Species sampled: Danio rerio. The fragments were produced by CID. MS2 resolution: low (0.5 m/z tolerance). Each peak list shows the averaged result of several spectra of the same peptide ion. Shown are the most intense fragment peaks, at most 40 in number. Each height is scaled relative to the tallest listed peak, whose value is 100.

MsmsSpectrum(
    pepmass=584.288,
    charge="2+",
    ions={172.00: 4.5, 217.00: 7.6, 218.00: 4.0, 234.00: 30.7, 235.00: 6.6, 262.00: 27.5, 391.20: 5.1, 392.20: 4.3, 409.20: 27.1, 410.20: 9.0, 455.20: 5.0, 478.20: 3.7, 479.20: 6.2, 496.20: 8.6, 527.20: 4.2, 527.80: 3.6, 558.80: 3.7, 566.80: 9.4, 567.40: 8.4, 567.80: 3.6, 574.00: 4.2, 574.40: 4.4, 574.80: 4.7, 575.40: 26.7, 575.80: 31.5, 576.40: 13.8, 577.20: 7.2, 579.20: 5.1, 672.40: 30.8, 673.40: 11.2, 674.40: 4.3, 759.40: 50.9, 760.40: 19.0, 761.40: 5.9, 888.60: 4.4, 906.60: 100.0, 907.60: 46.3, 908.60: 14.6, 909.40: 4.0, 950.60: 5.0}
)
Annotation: y6 = 672.40, y7 = 759.40, y8 = 906.60, y9^2 = 527.20, b2 = 262.00, b3 = 409.20, b4 = 496.20, b8 = 950.60, y8-H2O = 888.60, b3-H2O = 391.20, b4-H2O = 478.20, b4-NH3 = 479.20, a2 = 234.00, b3 M+1 = 410.20, y6 M+1 = 673.40, y7 M+1 = 760.40, y8 M+1 = 907.60
Best match: NFFSPELDAK
Match confidence: near certain, 99%
Mods: none | Elemental formula: C54H78N12O17 | Stretches of unproven order: P5-D8, A9-K10